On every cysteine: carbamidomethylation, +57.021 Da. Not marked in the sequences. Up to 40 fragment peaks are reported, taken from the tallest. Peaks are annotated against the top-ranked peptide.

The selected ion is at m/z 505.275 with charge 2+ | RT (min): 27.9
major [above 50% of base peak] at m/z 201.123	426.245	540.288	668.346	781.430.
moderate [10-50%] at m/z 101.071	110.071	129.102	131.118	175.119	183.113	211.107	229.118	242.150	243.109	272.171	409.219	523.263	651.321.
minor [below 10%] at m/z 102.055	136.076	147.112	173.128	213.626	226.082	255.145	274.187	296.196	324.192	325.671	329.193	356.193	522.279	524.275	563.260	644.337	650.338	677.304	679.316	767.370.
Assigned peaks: 426.245: y4, 201.123: a2, 668.346: y6, 781.430: y7, 540.288: y5, 229.118: b2, 651.321: y6-NH3, 409.219: y4-NH3, 242.150: internal IQ, 175.119: y1, 272.171: y2, 211.107: b2-H2O, 523.263: y5-NH3, 101.071: imm. Q, 243.109: internal QN, 329.193: y3, 324.192: b3-H2O, 102.055: a1, 255.145: y2-NH3, 213.626: y4^2, 356.193: internal IQN
ID: EVIQNPGPR
Est. probability: 99%
Modifications: none
Calculated monoisotopic mass: 1008.5352 Da
Share of listed intensity explained: 77%
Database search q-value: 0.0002
From protein: Androgen receptor (AR, P10275)
Residues: 32-40
Protein's organism: Homo sapiens
Neutral mass: 1008.535 Da

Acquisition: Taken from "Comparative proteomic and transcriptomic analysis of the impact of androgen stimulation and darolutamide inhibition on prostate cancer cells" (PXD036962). Derived from Homo sapiens. Experimental condition: strain: VCaP; material: prostate cancer cell line. The enzyme used for digestion was trypsin. Fragmentation was carried out by HCD, with Q Exactive Plus as the instrument.